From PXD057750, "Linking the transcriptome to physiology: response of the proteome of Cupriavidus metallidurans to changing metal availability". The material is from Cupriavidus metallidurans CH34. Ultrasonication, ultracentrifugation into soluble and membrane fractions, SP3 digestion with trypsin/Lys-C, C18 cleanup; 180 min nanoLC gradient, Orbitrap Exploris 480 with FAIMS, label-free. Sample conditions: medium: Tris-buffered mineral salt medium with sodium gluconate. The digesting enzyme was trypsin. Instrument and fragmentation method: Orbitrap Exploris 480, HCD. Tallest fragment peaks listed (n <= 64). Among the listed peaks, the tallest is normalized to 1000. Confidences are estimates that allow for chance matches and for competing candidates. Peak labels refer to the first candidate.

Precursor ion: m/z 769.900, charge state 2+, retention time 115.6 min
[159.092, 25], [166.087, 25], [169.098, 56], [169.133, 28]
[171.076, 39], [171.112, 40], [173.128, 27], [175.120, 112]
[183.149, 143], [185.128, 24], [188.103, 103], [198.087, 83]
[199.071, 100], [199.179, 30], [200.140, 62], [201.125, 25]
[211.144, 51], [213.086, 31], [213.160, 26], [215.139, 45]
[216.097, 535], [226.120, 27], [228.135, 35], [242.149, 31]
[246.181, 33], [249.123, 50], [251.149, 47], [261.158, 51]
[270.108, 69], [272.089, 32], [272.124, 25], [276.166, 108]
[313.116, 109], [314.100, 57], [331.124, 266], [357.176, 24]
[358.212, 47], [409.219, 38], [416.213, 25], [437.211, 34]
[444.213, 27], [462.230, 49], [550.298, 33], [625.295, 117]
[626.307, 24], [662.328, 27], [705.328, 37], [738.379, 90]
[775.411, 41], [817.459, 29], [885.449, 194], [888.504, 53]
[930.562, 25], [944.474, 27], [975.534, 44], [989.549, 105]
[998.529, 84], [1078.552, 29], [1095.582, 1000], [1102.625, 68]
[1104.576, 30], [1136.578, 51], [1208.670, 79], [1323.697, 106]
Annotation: 175.120: y1 | 276.166: y2 | 462.230: y4 | 625.295: y5 | 738.379: y6 | 885.449: y7 | 998.529: y8 | 1095.582: y9 | 1208.670: y10 | 1323.697: y11 | 216.097: b2 | 331.124: b3 | 444.213: b4 | 1078.552: y9-NH3 | 198.087: b2-H2O | 199.071: b2-NH3 | 313.116: b3-H2O | 314.100: b3-NH3 | 188.103: a2 | 416.213: a4 | 183.149: internal LP-CO | 211.144: internal LP | 261.158: internal IF | 358.212: internal PIF
Putative peptide: NTDLPIFLYGETR
Assignment confidence: 99%
Formula: C70H107N17O22; Bond coverage: 10 of 12; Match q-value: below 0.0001; Protein match: Arginine/lysine/ornithine decarboxylase (ldcC, Q1LJP9); Stretches of unproven order: N1-T2, G10-E11